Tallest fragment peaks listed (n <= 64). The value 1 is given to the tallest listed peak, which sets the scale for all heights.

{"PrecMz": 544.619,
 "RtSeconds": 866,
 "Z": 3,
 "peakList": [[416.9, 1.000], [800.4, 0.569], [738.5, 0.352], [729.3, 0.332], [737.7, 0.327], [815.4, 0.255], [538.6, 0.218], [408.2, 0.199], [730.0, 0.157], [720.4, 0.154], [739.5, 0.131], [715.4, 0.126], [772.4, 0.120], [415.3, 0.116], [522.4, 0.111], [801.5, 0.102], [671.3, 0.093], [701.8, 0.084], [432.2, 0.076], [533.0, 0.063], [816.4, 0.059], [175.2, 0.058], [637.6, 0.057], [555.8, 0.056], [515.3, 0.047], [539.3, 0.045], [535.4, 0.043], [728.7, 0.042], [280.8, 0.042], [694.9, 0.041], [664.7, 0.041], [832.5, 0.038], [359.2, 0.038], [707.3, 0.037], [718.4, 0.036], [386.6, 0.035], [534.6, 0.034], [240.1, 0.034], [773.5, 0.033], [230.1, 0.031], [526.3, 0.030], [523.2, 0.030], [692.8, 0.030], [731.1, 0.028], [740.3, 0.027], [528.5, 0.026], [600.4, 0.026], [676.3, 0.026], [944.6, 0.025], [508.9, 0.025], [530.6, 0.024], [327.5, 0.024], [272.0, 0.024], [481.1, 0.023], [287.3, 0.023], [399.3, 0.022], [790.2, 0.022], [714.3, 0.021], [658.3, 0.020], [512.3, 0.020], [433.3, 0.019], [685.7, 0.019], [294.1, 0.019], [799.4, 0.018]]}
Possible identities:
#1 (+229.16)-GQQQEPGRYPSR (high)
Modifications: a TMT 6/10/11-plex tag on the N-terminus | Formula: C66[13C]4H111N22[15N]O22 | Matched intensity: 59% | Source protein: Bromodomain adjacent to zinc finger domain protein 1A (BAZ1A, Q9NRL2) | Species: Homo sapiens | Precursor neutral mass: 1630.835 Da | Residues whose order the peaks leave open: P6-R8, Y9-S11
Annotated peaks: [(175.2, "y1"), (287.3, "b1"), (408.2, "y7-17^2+ or y7-18^2+"), (415.3, "b2"), (416.9, "y7^2+"), (515.3, "a3"), (522.4, "y4"), (538.6, "parent-18^3+"), (555.8, "b8^2+"), (671.3, "b4"), (720.4, "b11-18^2+"), (729.3, "b11^2+"), (772.4, "a5"), (800.4, "b5"), (801.5, "b5 isotope"), (815.4, "y7-17"), (816.4, "y7-17 isotope"), (832.5, "y7")]

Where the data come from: Sample species: Homo sapiens. Sample details: fraction: 5. Digested with trypsin. Instrument: Orbitrap Fusion Lumos; fragmentation: CID. Fragments were measured at unit resolution, so match them within 0.5 m/z.